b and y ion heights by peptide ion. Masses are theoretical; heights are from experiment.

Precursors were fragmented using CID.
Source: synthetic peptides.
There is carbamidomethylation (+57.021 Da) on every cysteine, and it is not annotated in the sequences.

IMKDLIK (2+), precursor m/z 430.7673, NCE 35
147.113(1417) y1;
245.132(1237) b2;
260.197(673) y2;
301.173(174) b5^2;
308.705(409) y5^2;
357.715(467) b6^2;
373.227(2581) b3;
373.281(2581) y3;
374.225(2639) y6^2;
488.254(2676) b4;
488.308(2676) y4;
601.338(963) b5;
616.403(10000) y5;
714.422(5005) b6;
747.443(2900) y6

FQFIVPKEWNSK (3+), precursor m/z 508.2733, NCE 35
147.113(5) y1;
234.145(96) y2;
276.134(4248) b2;
332.158(33) y5^2;
348.188(31) y3;
396.206(105) y6^2;
423.203(808) b3;
430.755(21) b7^2;
444.732(2585) y7^2;
494.267(1869) y8^2;
534.267(229) y4;
536.287(242) b4;
550.809(3096) y9^2;
588.316(21) b9^2;
624.343(10000) y10^2;
635.355(233) b5;
645.338(43) b10^2;
663.310(436) y5;
688.372(1501) y11^2;
688.854(1577) b11^2;
732.408(23) b6;
791.405(92) y6;
860.503(20) b7;
888.457(1790) y7;
987.526(215) y8;
989.545(18) b8;
1100.610(13) y9;
1175.625(2) b9;
1247.678(1) y10

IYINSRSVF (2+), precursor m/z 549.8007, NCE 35
166.086(1001) y1;
265.155(309) y2;
277.155(5654) b2;
352.187(156) y3;
355.185(4) y6^2;
374.211(157) b6^2;
390.239(1172) b3;
411.727(1060) y7^2;
417.727(700) b7^2;
467.261(5664) b8^2;
493.259(690) y8^2;
504.282(549) b4;
508.288(556) y4;
591.314(100) b5;
595.320(1360) y5;
709.363(5200) y6;
747.415(887) b6;
822.447(10000) y7;
834.447(1223) b7;
933.515(5361) b8;
985.510(702) y8

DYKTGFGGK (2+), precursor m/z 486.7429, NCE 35
147.113(29) y1;
204.134(35) y2;
233.126(61) y5^2;
261.156(172) y3;
279.098(204) b2;
347.698(1139) y7^2;
385.179(4) b7^2;
407.193(128) b3;
408.224(124) y4;
413.690(7) b8^2;
429.229(10000) y8^2;
465.246(781) y5;
508.240(219) b4;
565.262(54) b5;
566.293(2952) y6;
694.388(1719) y7;
712.330(85) b6;
769.352(29) b7;
826.373(81) b8;
857.452(37) y8

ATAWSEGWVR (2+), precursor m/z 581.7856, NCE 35
173.092(329) b2;
175.119(646) y1;
244.129(150) b3;
274.187(1693) y2;
367.185(75) y6^2;
430.208(2502) b4;
460.225(2354) y7^2;
460.267(2354) y3;
495.743(4604) y8^2;
517.241(4231) b5;
517.288(4231) y4;
546.267(646) y9^2;
646.283(3872) b6;
646.331(3872) y5;
703.305(439) b7;
733.363(10000) y6;
889.384(1203) b8;
919.442(4622) y7;
988.452(1510) b9;
990.479(3330) y8;
1091.527(40) y9

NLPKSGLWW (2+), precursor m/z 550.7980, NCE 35
205.097(468) y1;
227.145(57) b4^2;
228.134(2090) b2;
299.171(9) b6^2;
325.187(56) b3;
355.713(15) b7^2;
391.176(428) y2;
437.235(1227) y7^2;
448.753(115) b8^2;
453.282(51) b4;
493.777(305) y8^2;
504.261(75) y3;
540.314(68) b5;
597.336(22) b6;
648.314(85) y5;
710.420(462) b7;
776.409(72) y6;
873.462(10000) y7;
896.499(1510) b8;
986.546(42) y8

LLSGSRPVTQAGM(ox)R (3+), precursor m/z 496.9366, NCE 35
175.119(11) y1;
225.610(2) y4^2;
227.175(956) b2;
289.639(27) y5^2;
307.685(7) b6^2;
314.207(95) b3;
322.154(8) y2;
340.163(53) y6^2;
356.211(4) b7^2;
371.229(13) b4;
379.176(132) y3;
389.697(14) y7^2;
405.745(16) b8^2;
438.224(42) y8^2;
450.213(102) y4;
456.269(42) b9^2;
458.261(21) b5;
516.274(76) y9^2;
520.298(24) b10^2;
555.817(90) b11^2;
559.790(131) y10^2;
578.271(50) y5;
584.328(12) b12^2;
588.301(576) y11^2;
614.362(85) b6;
631.817(10000) y12^2;
679.319(158) y6;
688.359(328) y13^2;
778.388(3) y7;
810.483(15) b8;
875.440(4) y8;
911.531(4) b9;
1031.542(1) y9;
1039.589(1) b10

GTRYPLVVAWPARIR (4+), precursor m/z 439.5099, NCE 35
144.605(3) y2^2;
158.092(9) b3^2;
159.076(26) b2;
172.452(9) y4^3;
175.119(79) y1;
222.656(2) y3^2;
239.624(3) b4^2;
258.174(168) y4^2;
266.829(13) y6^3;
288.150(298) b5^2;
288.203(298) y2;
290.508(57) y7^3;
306.701(1168) y5^2;
315.178(47) b3;
323.531(1940) y8^3;
344.692(2781) b6^2;
356.554(1780) y9^3;
394.227(2832) b7^2;
394.249(2832) y10^3;
399.740(1338) y6^2;
426.600(90) y11^3;
435.259(1) y7^2;
443.761(44) b8^2;
444.304(91) y3;
478.241(116) b4;
479.279(371) b9^2;
480.954(31) y12^3;
484.793(10000) y8^2;
489.945(16) b13^3;
515.341(28) y4;
527.640(9) b14^3;
532.988(159) y13^3;
534.327(4465) y9^2;
566.670(17) y14^3;
572.319(39) b10^2;
575.294(7) b5;
590.869(160) y10^2;
612.394(426) y5;
639.396(16) y11^2;
656.364(4) b12^2;
688.378(920) b6;
734.415(1) b13^2;
787.446(737) b7;
790.957(1) b14^2;
886.515(17) b8;
957.552(2) b9

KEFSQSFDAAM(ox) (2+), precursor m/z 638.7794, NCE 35
237.090(2002) y2;
258.145(334) b2;
308.127(815) y3;
354.172(149) b6^2;
405.213(1691) b3;
423.154(2079) y4;
485.219(266) b8^2;
492.245(1873) b4;
520.738(435) b9^2;
556.256(1967) b10^2;
570.223(1542) y5;
620.304(6924) b5;
657.255(3254) y6;
707.336(1940) b6;
785.313(920) y7;
854.404(4614) b7;
872.345(1816) y8;
969.431(2217) b8;
1019.414(710) y9;
1040.468(4087) b9;
1111.505(10000) b10;
1148.456(254) y10

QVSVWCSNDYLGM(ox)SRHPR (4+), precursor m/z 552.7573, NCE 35
175.119(108) y1;
189.115(4) y4^3;
205.119(50) y3^2;
218.126(33) y5^3;
228.134(450) b2;
267.138(136) y6^3;
272.172(137) y2;
283.169(80) y4^2;
286.145(183) y7^3;
315.166(195) b3;
323.840(279) y8^3;
378.194(2041) y9^3;
400.203(367) y6^2;
409.231(231) y3;
414.235(695) b4;
416.536(674) y10^3;
428.714(5938) y7^2;
454.551(1499) y11^3;
483.561(3220) y12^3;
485.256(7383) y8^2;
536.905(6377) y13^3;
565.332(206) y4;
566.788(7568) y9^2;
600.314(1072) b5;
624.301(6606) y10^2;
631.954(980) y15^3;
646.286(210) b16^3;
652.364(183) y5;
660.965(2976) y16^3;
678.637(405) b17^3;
681.323(4937) y11^2;
693.988(551) y17^3;
724.839(10000) y12^2;
760.345(754) b6;
799.399(83) y6;
804.854(2328) y13^2;
847.377(573) b7;
856.421(46) y7;
897.894(460) y14^2;
947.428(58) y15^2;
961.420(53) b8;
969.505(11) y8;
1017.451(36) b17^2;
1040.478(57) y17^2;
1076.447(443) b9;
1132.568(3) y9;
1239.510(118) b10;
1409.615(8) b12

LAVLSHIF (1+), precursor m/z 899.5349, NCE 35
279.170(21) y2;
284.197(26) b3;
397.281(33) b4;
416.229(539) y3;
484.313(64) b5;
503.261(441) y4;
616.345(404) y5;
621.372(3022) b6;
715.414(346) y6;
734.456(10000) b7;
786.451(50) y7

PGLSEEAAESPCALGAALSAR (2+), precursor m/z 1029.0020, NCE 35
333.188(253) y3;
355.198(129) b4;
446.272(502) y4;
484.240(479) b5;
495.263(40) y10^2;
517.309(754) y5;
543.790(88) y11^2;
587.306(57) y12^2;
588.346(439) y6;
613.283(950) b6;
645.368(2473) y7;
651.827(45) y13^2;
684.320(1000) b7;
687.346(46) y14^2;
755.357(1273) b8;
758.452(979) y8;
787.386(98) y16^2;
829.489(628) y9;
851.907(65) y17^2;
884.400(3154) b9;
895.423(34) y18^2;
971.432(3203) b10;
980.476(130) y20^2;
989.520(488) y10;
1068.484(177) b11;
1086.572(10000) y11;
1173.604(9507) y12;
1228.515(184) b12;
1299.552(417) b13;
1302.647(4817) y13;
1373.684(3640) y14;
1412.636(1115) b14;
1444.721(2332) y15;
1469.658(181) b15;
1540.695(478) b16;
1573.764(1078) y16;
1611.732(490) b17;
1702.807(278) y17;
1724.816(606) b18;
1789.839(262) y18;
1811.848(155) b19;
1882.885(204) b20;
1902.923(17) y19;
1959.944(32) y20

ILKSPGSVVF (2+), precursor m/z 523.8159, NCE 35
166.086(798) y1;
227.175(2825) b2;
265.155(1654) y2;
270.181(2) b5^2;
298.692(8) b6^2;
342.208(23) b7^2;
355.270(648) b3;
364.223(117) y3;
391.742(2456) b8^2;
410.732(159) y8^2;
441.276(8823) b9^2;
442.302(886) b4;
451.255(84) y4;
467.274(254) y9^2;
508.277(104) y5;
539.355(74) b5;
596.377(107) b6;
605.329(981) y6;
683.409(325) b7;
692.361(1604) y7;
782.477(4805) b8;
820.456(10000) y8;
881.545(2214) b9;
933.540(568) y9

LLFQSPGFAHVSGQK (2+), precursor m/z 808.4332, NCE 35
227.175(35) b2;
275.171(18) y2;
332.193(215) y3;
374.244(283) b3;
419.225(1203) y4;
437.233(44) y8^2;
465.743(30) y9^2;
502.302(391) b4;
514.270(389) y10^2;
518.293(666) y5;
557.786(611) y11^2;
589.334(964) b5;
599.324(19) b11^2;
621.815(513) y12^2;
655.352(1011) y6;
671.351(142) b13^2;
686.387(867) b6;
695.349(3047) y13^2;
726.389(1350) y7;
735.380(352) b14^2;
743.409(304) b7;
751.891(754) y14^2;
873.458(494) y8;
890.477(419) b8;
930.479(724) y9;
961.514(374) b9;
1027.532(10000) y10;
1098.573(740) b10;
1114.564(4265) y11;
1197.641(1302) b11;
1242.623(619) y12;
1284.674(459) b12;
1341.695(106) b13;
1389.691(346) y13;
1469.754(179) b14;
1502.775(7) y14